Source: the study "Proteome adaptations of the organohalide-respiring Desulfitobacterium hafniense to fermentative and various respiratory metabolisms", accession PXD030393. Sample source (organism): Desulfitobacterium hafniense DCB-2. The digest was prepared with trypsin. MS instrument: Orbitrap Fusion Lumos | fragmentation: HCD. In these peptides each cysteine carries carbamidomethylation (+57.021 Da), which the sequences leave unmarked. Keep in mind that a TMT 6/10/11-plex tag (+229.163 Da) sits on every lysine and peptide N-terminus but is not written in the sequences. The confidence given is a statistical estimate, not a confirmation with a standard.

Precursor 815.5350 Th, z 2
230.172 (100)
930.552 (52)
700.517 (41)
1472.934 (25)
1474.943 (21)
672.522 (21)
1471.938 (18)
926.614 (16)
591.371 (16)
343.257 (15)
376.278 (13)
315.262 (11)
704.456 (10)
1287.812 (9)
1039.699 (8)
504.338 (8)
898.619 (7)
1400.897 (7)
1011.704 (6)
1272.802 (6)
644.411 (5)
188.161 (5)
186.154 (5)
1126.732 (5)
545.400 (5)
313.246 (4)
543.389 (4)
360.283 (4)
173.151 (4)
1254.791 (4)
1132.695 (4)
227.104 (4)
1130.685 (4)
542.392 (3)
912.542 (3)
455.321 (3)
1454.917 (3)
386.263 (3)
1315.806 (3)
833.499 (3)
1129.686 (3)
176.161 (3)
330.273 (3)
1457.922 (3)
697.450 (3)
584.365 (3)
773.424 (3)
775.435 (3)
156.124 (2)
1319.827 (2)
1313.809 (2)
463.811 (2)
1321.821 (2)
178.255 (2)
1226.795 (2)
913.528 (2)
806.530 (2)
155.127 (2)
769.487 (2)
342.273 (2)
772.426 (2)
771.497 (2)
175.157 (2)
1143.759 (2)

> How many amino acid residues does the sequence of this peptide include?
The peptide is 8 residues long.

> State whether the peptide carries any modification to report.
No, none.

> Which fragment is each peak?
376.278 = y1 +K, 504.338 = y2 +Q, 591.371 = y3 +S, 704.456 = y4 +I, 833.499 = y5 +E, 930.552 = y6 +P, 1287.812 = y7 +K, 644.411 = y7²⁺, 343.257 = b1 +L, 700.517 = b2 +K, 926.614 = b4 +PE, 463.811 = b4²⁺, 1039.699 = b5 +I, 1126.732 = b6 +S, 1254.791 = b7 +Q, 912.542 = y6-H2O, 913.528 = y6-NH3, 315.262 = a1, 672.522 = a2, 898.619 = a4, 1011.704 = a5, 1226.795 = a7, 806.530 = parent-H2O²⁺, 227.104 = int(PE), 455.321 = int(KP), 584.365 = int(KPE), 697.450 = int(KPEI), 230.172 = tag ion

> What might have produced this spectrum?
LKPEISQK (prob. 99%)

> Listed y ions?
y1, y2, y3, y4, y5, y6 and y7.

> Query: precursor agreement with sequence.
Calculation gives m/z 815.5290, hence an error of +7.4 ppm.